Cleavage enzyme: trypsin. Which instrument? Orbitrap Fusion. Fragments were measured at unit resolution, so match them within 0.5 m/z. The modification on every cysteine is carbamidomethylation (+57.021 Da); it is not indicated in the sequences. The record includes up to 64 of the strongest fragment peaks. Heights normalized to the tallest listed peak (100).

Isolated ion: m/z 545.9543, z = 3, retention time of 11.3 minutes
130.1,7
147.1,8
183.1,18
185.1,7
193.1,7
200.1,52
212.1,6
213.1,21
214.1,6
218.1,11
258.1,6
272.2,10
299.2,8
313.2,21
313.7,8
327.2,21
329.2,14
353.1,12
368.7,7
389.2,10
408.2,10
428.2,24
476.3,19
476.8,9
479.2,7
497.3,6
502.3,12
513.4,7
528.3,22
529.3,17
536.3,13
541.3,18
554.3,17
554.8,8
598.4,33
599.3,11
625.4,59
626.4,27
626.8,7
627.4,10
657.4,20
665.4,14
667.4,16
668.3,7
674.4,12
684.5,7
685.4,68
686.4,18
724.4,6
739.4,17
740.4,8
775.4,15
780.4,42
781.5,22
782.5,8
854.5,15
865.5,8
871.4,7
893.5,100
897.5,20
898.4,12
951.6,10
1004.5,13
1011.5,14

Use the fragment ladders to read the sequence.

Precursor: m/z 545.9543; charge: 3+; neutral mass: 1634.841 Da.

y ladder as read from the C-terminus, with water plus a proton (19.018) as the base:
y1 147.1: +128.1 = K/Q
y2 218.1: +71.0 = A
y? 528.3: +310.2 = possibly F + Y, or M(+15.99) + Y (order not shown)
y? 625.4: +97.1 = P
y? 739.4: +114.0 = N
y? 854.5: +115.1 = D
y? 951.6: +97.1 = P
From the last y ion to the whole peptide (MH+): 684.2 = a gap, not read here

Starting from a proton (1.007), the b series reads from the N-terminus:
b? 329.2: +328.2 = a gap, not read here
b? 428.2: +99.0 = V
b? 541.3: +113.1 = L/I
b? 598.4: +57.1 = G
b? 685.4: +87.0 = S
b? 782.5: +97.1 = P
b? 897.5: +115.0 = D
b? 1011.5: +114.0 = N

So far the sequence reads [328.2]VLGSPDNP[310.2]A(K/Q), with masses in place of the unread parts. I and L are not distinguished.

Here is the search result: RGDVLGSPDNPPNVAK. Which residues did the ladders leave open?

RGD accounts for the 328.2 gap (calc. 328.150).
PNV accounts for the 310.2 gap (calc. 310.164).
The peptide's calculated mass is 1634.838 Da.

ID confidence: 99%
Peak identities: 130.1 y1-17, 147.1 y1, 200.1 y2-18, 218.1 y2, 313.2 y6^2, 329.2 b3, 428.2 b4, 476.3 y9^2, 497.3 b10-18^2, 513.4 a5, 528.3 y5, 541.3 b5, 554.8 b11^2, 598.4 b6, 599.3 b6 iso1, 625.4 y6, 626.4 y6 iso1, 657.4 a7, 667.4 b7-18, 685.4 b7, 686.4 b7 iso1, 739.4 y7, 782.5 b8, 854.5 y8, 897.5 b9, 898.4 b9 iso1, 951.6 y9, 1011.5 b10